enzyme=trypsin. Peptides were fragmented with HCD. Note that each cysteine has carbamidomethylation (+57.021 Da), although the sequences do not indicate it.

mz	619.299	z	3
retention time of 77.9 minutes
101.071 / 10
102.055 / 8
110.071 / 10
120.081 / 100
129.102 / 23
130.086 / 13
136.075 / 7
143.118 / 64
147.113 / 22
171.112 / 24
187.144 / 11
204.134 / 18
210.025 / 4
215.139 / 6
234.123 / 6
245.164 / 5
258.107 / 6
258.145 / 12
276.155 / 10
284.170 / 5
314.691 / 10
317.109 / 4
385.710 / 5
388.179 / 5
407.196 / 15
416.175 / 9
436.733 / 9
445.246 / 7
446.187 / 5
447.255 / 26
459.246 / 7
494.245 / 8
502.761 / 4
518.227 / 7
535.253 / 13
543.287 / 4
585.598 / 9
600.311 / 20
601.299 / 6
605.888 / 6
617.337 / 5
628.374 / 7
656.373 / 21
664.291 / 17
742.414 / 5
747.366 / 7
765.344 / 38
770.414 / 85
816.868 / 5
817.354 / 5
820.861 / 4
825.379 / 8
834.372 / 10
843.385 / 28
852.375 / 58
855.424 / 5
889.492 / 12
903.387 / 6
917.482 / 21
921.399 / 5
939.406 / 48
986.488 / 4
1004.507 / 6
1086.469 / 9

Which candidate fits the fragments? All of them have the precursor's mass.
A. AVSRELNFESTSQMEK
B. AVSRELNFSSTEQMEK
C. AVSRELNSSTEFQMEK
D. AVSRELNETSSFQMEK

Candidate B, AVSRELNFSSTEQMEK.

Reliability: 99%
Explained peaks: 101.071 (imm(Q)), 102.055 (imm(E)), 120.081 (imm(F)), 129.102 (y1-H2O), 130.086 (y1-NH3), 143.118 (a2), 147.113 (y1), 171.112 (b2), 258.107 (int EQ), 258.145 (b3), 276.155 (y2), 385.710 (b7++), 407.196 (y3), 446.187 (int STEQ), 459.246 (b8++), 494.245 (b9-NH3++), 502.761 (b9++), 518.227 (y4-NH3), 535.253 (y4), 543.287 (b5), 628.374 (a6), 656.373 (b6), 664.291 (y5), 742.414 (a7), 765.344 (y6), 770.414 (b7), 834.372 (y7-H2O), 843.385 (y14++), 852.375 (y7), 889.492 (a8), 917.482 (b8), 921.399 (y8-H2O), 939.406 (y8), 1004.507 (b9), 1086.469 (y9)